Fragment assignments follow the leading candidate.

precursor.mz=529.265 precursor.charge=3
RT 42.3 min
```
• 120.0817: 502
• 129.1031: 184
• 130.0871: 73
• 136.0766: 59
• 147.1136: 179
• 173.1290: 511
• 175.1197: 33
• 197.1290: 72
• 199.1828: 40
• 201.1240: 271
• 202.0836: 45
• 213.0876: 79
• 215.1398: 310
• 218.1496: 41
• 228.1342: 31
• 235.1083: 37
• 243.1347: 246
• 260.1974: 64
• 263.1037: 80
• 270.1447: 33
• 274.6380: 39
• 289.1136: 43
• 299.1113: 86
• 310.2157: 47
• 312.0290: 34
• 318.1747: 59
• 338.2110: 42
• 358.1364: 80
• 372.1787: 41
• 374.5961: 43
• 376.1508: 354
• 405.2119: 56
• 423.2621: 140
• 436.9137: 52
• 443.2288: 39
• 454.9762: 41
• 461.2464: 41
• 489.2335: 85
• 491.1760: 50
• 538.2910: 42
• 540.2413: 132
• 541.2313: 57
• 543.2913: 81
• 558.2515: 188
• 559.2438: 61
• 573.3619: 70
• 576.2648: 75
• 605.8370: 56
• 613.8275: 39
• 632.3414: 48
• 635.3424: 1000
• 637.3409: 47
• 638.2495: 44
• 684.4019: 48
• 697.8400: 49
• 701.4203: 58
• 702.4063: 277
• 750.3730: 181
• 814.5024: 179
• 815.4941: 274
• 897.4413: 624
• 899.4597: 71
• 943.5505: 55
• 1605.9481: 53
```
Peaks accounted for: 147.1136 y1 +K | 260.1974 y2 +I | 423.2621 y3 +Y | 538.2910 y4 +D | 635.3424 y5 +P | 318.1747 y5^2 | 750.3730 y6 +D | 897.4413 y7 +F | 201.1240 b2 +SL | 489.2335 b5 +SSN | 576.2648 b6 +S | 129.1031 y1-H2O | 130.0871 y1-NH3 | 270.1447 b3-H2O | 558.2515 b6-H2O | 559.2438 b6-NH3 | 173.1290 a2 | 202.0836 int. SN | 213.0876 int. DP | 235.1083 int. FD-CO | 263.1037 int. FD | 289.1136 int. SSN | 376.1508 int. PDY | 491.1760 int. DPDY | 120.0817 imm. F | 136.0766 imm. Y
Match: SLSSNSIFDPDYIK
Conf.: 99%
Not ruled out: none
Monoisotopic mass: 1584.7672 Da; Backbone bonds with an ion: 10 of 13; Source protein: Rho GTPase-activating protein 29 (ARHGAP29, Q52LW3); Protein positions: 33-46; Protein's organism: Homo sapiens; Neutral mass: 1584.773 Da

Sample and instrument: Organism: Homo sapiens. Proteins were digested with trypsin. The fragments were produced by HCD.